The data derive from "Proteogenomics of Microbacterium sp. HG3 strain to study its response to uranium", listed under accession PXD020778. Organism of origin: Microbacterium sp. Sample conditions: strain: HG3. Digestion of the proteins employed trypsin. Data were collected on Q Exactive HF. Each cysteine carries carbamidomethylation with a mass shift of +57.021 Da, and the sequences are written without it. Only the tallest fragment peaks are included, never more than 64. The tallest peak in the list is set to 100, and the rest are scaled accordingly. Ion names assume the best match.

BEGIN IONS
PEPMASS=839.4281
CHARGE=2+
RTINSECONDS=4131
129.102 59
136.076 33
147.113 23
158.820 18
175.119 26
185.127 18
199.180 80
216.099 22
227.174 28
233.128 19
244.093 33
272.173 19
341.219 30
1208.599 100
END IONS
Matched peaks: 129.10 is y1-H2O, 136.08 is immonium Y, 147.11 is y1, 185.13 is int. AL, 199.18 is a2, 216.10 is int. NE-CO, 227.17 is b2, 244.09 is int. NE, 341.22 is b3, 1208.60 is y12
Top candidate: IINEPTAAALAYGMDK
Match confidence: 85%
Elemental formula: C74H120N18O24S | Calculated mass: 1676.8444 Da | Error: -1.6 ppm | Matched intensity: 84% | Bond coverage: 4 of 15 | From protein: Chaperone protein DnaK (dnaK_1, A0A4Y4B509) | Observed mass: 1676.842 Da | Residues whose order the peaks leave open: P5-D15